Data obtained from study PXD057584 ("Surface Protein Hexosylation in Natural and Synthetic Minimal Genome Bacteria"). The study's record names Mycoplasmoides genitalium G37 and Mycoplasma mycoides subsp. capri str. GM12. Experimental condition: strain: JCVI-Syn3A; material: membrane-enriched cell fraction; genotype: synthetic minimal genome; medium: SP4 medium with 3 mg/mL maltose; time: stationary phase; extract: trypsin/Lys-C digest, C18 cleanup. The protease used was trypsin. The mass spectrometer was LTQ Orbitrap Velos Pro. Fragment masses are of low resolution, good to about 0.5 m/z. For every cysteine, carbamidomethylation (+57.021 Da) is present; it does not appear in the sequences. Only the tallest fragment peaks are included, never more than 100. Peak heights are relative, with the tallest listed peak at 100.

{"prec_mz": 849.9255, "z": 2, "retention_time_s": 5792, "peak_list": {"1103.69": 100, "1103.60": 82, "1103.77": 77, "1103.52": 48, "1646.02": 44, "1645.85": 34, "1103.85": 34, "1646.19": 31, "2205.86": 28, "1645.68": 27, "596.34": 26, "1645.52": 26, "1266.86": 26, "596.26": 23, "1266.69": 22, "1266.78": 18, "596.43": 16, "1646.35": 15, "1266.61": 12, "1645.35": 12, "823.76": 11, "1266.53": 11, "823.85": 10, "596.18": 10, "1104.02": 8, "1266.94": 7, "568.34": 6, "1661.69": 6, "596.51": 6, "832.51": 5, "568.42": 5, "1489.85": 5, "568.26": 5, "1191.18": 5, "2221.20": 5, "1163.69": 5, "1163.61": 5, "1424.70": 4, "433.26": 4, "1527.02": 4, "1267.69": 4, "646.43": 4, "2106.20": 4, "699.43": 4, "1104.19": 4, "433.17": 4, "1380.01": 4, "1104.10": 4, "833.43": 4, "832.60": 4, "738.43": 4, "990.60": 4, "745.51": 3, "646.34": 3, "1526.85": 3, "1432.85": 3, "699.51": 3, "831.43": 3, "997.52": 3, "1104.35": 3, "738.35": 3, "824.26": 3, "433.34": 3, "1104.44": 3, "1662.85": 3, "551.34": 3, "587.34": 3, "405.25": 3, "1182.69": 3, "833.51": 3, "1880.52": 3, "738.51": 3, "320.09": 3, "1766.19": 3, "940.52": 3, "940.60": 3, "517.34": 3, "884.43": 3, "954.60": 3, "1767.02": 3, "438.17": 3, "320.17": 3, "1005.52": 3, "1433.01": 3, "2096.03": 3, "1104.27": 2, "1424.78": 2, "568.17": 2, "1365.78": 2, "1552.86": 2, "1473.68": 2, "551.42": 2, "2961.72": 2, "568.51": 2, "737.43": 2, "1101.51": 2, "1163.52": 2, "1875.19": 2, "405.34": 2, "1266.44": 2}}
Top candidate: GDFLYPNFVEEIQK [70%]
Assignments: 517.34: y4 | 646.43: y5 | 745.51: y6 | 1103.69: y9 | 1266.86: y10 | 1527.02: y12 | 320.09: b3 | 433.26: b4 | 596.34: b5 | 954.60: b8 | 1182.69: b10 | 1424.70: b12 | 1552.86: b13 | 405.25: a4 | 568.34: a5